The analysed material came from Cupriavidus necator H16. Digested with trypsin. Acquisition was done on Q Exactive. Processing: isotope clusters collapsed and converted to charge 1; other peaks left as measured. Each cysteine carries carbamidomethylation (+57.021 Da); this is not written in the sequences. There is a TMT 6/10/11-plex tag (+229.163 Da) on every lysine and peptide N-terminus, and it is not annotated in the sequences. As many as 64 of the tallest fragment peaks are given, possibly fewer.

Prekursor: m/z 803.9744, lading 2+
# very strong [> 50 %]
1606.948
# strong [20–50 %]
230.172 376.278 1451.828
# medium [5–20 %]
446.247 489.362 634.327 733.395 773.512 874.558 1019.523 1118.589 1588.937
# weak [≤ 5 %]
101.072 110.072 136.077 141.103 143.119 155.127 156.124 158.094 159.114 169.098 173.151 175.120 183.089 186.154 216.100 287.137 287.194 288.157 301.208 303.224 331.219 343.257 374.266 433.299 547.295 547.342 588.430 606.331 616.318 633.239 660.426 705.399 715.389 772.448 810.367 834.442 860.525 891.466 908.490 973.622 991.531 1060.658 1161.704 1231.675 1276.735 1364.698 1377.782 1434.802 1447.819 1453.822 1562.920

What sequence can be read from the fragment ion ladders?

With a charge of 2+, the precursor at m/z 803.9744 amounts to 1605.934 Da as a neutral molecule.

From the C-terminus, the y series, with water plus one proton (19.018) as its origin:
y1 376.278: +357.260 = K(+229.16)
y2 489.362: +113.084 = L/I
y3 588.430: +99.068 = V
y5 773.512: +185.082 = a gap that fits A + N, or G + Q (order open)
y6 874.558: +101.046 = T
y7 973.622: +99.064 = V
y8 1060.658: +87.036 = S
y9 1161.704: +101.046 = T
y10 1276.735: +115.031 = D
From the last y ion up to MH+: 330.21 = T with the terminal +229.16

b ladder, starting at 1.007 for a proton, read from the N-terminus:
b1 331.219: +330.212 = T with the terminal +229.16
b2 446.247: +115.028 = D
b3 547.295: +101.048 = T
b4 634.327: +87.032 = S
b5 733.395: +99.068 = V
b6 834.442: +101.047 = T
b7 891.466: +57.024 = G
b8 1019.523: +128.057 = Q
b9 1118.589: +99.066 = V
b10 1231.675: +113.086 = L/I
MH+ - H2O - last b ion: 357.26 = K(+229.16)

Peptide matched to the spectrum: TDTSVTGQVLK, computed mass 1605.934 Da. The steps do not tell L from I, so the letters chosen there are not shown by the ladders.

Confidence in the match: very high
Annotation: {"imm(Q)": 101.072, "tag ion": 230.172, "internal-TGQ": 287.137, "internal-TSV": 288.157, "a1": 303.224, "b1": 331.219, "y1": 376.278, "b2": 446.247, "y2": 489.362, "b3": 547.295, "y3": 588.430, "a4": 606.331, "b4-H2O": 616.318, "b4": 634.327, "a5": 705.399, "b5-H2O": 715.389, "b5": 733.395, "y5": 773.512, "b6": 834.442, "y6": 874.558, "b7": 891.466, "y7": 973.622, "a8": 991.531, "b8": 1019.523, "y8": 1060.658, "b9": 1118.589, "y9": 1161.704, "b10": 1231.675, "y10": 1276.735, "p": 1606.948}